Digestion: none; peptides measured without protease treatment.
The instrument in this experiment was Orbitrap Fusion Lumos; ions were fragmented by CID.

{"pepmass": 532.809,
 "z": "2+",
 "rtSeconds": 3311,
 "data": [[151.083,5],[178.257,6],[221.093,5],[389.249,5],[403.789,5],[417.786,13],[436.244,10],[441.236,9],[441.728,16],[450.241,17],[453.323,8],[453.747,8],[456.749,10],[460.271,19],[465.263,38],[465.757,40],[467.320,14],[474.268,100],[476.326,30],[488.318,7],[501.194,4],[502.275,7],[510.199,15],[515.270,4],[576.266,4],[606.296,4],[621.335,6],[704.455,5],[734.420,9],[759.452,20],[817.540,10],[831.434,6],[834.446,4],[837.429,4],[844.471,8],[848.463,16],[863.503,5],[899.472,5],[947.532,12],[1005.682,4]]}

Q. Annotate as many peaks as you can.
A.
474.268: b8++
465.757: b8-NH3++
465.263: b8-H2O++
848.463: b7
947.532: b8
734.420: b6
502.275: b4-H2O
831.434: b7-NH3
621.335: b5

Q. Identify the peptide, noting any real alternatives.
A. YRSLTLNVV [confident, 98%]

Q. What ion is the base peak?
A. The peak at m/z 474.268 comes from b8++, that is, the first 8 residues (YRSLTLNV), charge 2+.

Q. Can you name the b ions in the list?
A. b5, b6, b7 and b8.

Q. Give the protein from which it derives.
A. Transformation/transcription domain-associated protein (TRRAP, Q9Y4A5), residues 1437 to 1445.

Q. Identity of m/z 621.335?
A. mz=621.335; ion=b5; description=the first 5 residues (YRSLT), charge 1+